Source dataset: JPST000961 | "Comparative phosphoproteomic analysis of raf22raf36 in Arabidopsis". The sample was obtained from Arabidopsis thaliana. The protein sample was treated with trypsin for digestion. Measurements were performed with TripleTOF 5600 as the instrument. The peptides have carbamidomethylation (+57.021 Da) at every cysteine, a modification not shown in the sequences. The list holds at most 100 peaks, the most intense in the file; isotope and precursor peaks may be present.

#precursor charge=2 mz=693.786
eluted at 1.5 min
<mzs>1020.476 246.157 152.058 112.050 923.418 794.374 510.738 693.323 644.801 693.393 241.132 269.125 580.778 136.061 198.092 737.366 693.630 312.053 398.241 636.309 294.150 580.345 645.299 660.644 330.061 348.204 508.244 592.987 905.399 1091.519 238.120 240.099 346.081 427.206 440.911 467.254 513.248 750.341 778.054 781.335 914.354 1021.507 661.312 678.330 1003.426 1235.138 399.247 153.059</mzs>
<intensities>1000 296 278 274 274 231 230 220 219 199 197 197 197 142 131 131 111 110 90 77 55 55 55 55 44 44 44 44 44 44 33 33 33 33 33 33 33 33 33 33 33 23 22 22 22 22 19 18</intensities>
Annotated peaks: 246.157: y(2) +AR | 508.244: y(4) +FD | 636.309: y(5) +Q | 737.366: y(6) +T | 794.374: y(7) +G | 923.418: y(8) +E | 1020.476: y(9) +P | 510.738: y(9)^2 | 1091.519: y(10) +A | 905.399: y(8)-18 | 1003.426: y(9)-17 | 580.778: y(11)-98^2 | 269.125: b(4)-98 | 781.335: b(9)-98 | 644.801: p-98^2 | 645.299: p-98^2 isotope
Proposed peptides:
  AGS(ph)APEGTQFDAR (0.99)
Monoisotopic mass: 1385.5613 Da | Bond coverage: 8 of 12 | Residues whose order the peaks leave open: A1-S3, F10-D11, A12-R13